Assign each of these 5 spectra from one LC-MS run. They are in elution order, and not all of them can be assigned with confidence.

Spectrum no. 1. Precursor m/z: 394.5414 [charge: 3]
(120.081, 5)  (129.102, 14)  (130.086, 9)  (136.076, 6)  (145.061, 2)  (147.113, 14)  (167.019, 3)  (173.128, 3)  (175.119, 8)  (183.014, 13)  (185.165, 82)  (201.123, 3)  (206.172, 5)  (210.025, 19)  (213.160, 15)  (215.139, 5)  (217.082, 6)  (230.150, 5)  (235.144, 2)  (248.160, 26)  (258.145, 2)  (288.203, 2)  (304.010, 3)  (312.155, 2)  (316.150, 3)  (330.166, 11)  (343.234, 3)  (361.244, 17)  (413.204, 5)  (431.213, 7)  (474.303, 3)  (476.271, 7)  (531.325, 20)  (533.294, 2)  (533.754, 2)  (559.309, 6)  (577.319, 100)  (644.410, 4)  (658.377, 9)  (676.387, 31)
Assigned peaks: 147.11 [y1 +K], 248.16 [y2 +T], 215.14 [b2 +LT], 343.23 [b3 +K], 129.10 [y1-H2O], 130.09 [y1-NH3], 230.15 [y2-H2O], 136.08 [imm(Y)]
Best candidate: LTKDESPYTK
Confidence in the match: 55%
Lower-ranked matches: RTGYDVELTK - 10%
Likely also present: LVTDLTK (2+), giving 213.16 [b2], 361.24 [y3], 476.27 [y4], 577.32 [y5], 676.39 [y6]

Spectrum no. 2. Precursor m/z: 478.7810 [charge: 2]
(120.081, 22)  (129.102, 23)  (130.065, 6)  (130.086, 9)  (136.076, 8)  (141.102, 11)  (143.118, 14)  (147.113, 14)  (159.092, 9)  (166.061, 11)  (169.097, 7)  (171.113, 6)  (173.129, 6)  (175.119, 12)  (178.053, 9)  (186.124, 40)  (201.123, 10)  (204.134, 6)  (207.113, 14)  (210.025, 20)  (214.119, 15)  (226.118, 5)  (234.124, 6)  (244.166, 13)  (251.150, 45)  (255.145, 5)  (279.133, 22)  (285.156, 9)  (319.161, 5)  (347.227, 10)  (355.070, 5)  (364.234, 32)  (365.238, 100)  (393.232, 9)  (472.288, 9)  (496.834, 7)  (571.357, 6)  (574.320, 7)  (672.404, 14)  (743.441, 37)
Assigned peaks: 147.11 [y1 +K], 672.40 [y6], 743.44 [y7 +A], 214.12 [b3 +VGG], 285.16 [b4 +A], 130.09 [y1-NH3], 129.10 [a2], 186.12 [a3], 120.08 [imm(F)]
Best candidate: VGGAFAPPLK
Confidence in the match: 35%
Lower-ranked matches: AAAAAAALQAK - 25%

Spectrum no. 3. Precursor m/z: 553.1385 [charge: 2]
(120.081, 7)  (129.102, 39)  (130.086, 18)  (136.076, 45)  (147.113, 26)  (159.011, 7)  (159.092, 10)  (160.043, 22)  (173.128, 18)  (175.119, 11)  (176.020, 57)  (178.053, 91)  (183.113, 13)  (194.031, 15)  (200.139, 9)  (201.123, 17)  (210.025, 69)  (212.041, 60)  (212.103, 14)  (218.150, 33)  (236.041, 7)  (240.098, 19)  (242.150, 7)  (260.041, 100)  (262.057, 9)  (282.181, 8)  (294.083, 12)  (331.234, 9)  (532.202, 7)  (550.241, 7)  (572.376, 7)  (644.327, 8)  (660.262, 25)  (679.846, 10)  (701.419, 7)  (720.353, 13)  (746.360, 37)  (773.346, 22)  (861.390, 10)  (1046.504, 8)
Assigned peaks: no ion series assigned
Best candidate: no confident match

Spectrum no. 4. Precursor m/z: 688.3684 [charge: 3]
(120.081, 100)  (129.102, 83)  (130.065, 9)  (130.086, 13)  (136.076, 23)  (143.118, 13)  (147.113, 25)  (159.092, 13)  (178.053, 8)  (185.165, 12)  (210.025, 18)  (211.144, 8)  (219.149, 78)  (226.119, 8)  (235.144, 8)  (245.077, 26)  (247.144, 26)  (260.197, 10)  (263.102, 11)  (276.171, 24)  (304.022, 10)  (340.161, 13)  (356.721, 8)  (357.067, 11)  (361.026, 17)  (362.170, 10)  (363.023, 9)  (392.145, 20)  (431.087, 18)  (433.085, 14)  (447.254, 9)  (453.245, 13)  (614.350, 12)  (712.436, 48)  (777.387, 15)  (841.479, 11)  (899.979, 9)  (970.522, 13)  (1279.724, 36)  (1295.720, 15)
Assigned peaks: no ion series assigned
Best candidate: unknown

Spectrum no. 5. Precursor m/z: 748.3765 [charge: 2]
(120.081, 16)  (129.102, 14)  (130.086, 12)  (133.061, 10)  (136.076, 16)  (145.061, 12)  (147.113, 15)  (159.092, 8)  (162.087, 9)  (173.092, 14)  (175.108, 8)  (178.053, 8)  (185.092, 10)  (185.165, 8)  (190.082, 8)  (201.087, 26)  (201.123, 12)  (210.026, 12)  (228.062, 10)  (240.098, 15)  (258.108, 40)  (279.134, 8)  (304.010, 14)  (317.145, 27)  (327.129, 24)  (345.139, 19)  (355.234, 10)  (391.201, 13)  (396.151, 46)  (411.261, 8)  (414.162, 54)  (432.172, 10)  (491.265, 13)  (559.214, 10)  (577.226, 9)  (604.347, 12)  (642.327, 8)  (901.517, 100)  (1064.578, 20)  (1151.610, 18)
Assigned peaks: no ion series assigned
Best candidate: unassigned

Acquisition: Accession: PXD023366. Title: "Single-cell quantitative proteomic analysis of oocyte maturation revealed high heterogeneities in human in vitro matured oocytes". Sample organism: Homo sapiens. Sample conditions: material: oocyte (single cell); time: germinal vesicle stage; treatment: none (immature). Protein cleavage by trypsin. MS instrument: Q Exactive HF | fragmentation: HCD.